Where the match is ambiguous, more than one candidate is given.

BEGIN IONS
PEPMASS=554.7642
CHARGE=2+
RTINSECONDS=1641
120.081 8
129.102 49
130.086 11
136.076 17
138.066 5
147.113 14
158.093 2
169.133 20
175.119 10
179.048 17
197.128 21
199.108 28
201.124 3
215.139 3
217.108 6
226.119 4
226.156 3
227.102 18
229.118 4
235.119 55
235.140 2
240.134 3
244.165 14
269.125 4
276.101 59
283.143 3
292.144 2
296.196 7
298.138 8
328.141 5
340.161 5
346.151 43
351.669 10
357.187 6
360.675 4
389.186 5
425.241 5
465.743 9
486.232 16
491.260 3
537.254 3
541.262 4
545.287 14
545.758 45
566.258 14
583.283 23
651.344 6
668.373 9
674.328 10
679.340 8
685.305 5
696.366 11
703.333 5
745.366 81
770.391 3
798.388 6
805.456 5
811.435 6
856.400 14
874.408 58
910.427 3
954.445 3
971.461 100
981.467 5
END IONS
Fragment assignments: y1 at 179.048, internal PE-CO at 199.108, b2-H2O at 217.108, internal PE at 227.102, b2 at 235.119, y2 at 276.101, internal PEA at 298.138, b3-H2O at 346.151, b6-H2O^2+ at 351.669, internal AER at 357.187, b6^2+ at 360.675, y3 at 389.186, b8^2+ at 465.743, y8^2+ at 486.232, y4 at 545.287, prec-H2O^2+ at 545.758, internal PEAER at 583.283, y5 at 674.328, internal PEAERL at 696.366, y6 at 745.366, y7-H2O at 856.400, y7 at 874.408, y8 at 971.461
Candidate: HPEAERLPC(cam)
Estimated probability: 99%
Formula: C46H73N15O15S
Calculated monoisotopic mass: 1107.5131 Da
Backbone bonds with an ion: 8 of 8
Observed mass: 1107.514 Da
Stretches of unproven order: none

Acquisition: Protease used: trypsin. Tandem mass spectra were obtained on Q Exactive.